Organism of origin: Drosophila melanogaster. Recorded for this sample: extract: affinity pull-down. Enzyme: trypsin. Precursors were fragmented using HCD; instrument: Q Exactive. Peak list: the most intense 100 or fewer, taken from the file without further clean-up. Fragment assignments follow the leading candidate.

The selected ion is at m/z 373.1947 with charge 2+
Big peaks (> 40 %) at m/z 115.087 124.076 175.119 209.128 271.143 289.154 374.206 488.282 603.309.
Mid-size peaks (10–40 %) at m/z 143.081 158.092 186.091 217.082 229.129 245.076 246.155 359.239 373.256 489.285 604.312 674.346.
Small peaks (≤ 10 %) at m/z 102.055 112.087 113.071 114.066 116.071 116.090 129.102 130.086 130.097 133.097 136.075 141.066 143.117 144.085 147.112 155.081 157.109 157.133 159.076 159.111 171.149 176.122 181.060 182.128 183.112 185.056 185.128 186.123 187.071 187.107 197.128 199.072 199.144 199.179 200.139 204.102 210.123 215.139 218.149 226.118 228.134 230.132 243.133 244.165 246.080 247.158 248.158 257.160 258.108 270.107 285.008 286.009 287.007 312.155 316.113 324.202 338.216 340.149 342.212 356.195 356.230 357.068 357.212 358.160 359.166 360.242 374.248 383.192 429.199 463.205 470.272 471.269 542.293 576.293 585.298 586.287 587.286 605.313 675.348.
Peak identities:
y1 +R	175.119
y2 +A	246.155
y3 +L	359.239
y4 +E	488.282
y5 +D	603.309
y6 +A	674.346
b2 +AA	143.081
b3 +D	258.108
y1-H2O	157.109
y1-NH3	158.092
y2-NH3	229.129
y3-NH3	342.212
y4-H2O	470.272
y5-H2O	585.298
y5-NH3	586.287
a2	115.087
internal LA-CO	157.133
internal AD-CO	159.076
internal LA	185.128
internal AD	187.071
internal EL-CO	215.139
internal DE-CO	217.082
internal EL	243.133
internal DE	245.076
internal ADE	316.113
internal DEL-H2O	340.149
internal DEL	358.160
internal ADEL	429.199
immonium E	102.055
immonium R-NH3	112.087
a2 13C	116.090
b2 13C	144.085
y1 13C	176.122
y2-NH3 13C	230.132
internal DE 13C	246.080
y2 13C	247.158
internal DEL 13C	359.166
y3 13C	360.242
y4 13C	489.285
y5-NH3 13C	587.286
y5 13C	604.312
y5 13C2	605.313
y6 13C	675.348
ID: AADELAR
How sure: secure
Modified residues: none; Chemical formula: C30H52N10O12; Calculated mass: 744.3766 Da; Precursor mass error: -2.4 ppm; Bond coverage: 6 of 6; Precursor neutral mass: 744.375 Da; Order not shown by the fragments: none